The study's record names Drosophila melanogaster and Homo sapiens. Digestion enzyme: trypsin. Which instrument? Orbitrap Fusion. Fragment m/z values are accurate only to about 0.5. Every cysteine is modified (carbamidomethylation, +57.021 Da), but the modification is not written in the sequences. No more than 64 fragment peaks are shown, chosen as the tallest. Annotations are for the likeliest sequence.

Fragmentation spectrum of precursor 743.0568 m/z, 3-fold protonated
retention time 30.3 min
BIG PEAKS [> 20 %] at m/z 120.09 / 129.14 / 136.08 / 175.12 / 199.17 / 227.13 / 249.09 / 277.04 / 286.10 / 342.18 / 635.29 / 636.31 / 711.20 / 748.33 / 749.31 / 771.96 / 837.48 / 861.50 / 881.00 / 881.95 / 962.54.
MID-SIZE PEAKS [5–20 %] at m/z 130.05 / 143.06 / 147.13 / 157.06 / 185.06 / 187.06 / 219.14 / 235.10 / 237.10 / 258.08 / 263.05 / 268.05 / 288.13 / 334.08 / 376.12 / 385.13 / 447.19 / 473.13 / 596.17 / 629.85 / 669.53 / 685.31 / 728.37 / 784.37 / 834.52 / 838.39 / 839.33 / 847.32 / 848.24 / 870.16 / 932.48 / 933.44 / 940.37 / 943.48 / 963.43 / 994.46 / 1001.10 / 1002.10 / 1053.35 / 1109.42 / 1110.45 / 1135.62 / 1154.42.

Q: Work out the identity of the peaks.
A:
imm(F): 120.09
y1-H2O: 157.06
y1: 175.12
a2: 199.17
b2: 227.13
y2: 288.13
b3: 342.18
y5: 635.29
y5 M+1: 636.31
b7: 748.33
b7 M+1: 749.31
y14^2: 784.37
y15^2: 834.52
y7: 861.50
y16^2: 870.16
y8: 932.48
y17^2: 943.48
y18^2: 1001.10

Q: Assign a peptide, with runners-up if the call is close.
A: ILDFATSGQCSDAILPHLIR
P(correct): 0.99
Lower-ranked matches: none

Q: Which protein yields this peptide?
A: Fanconi anemia group D2 protein homolog (Fancd2, Q8MYL1, Drosophila melanogaster), residues 312 to 331.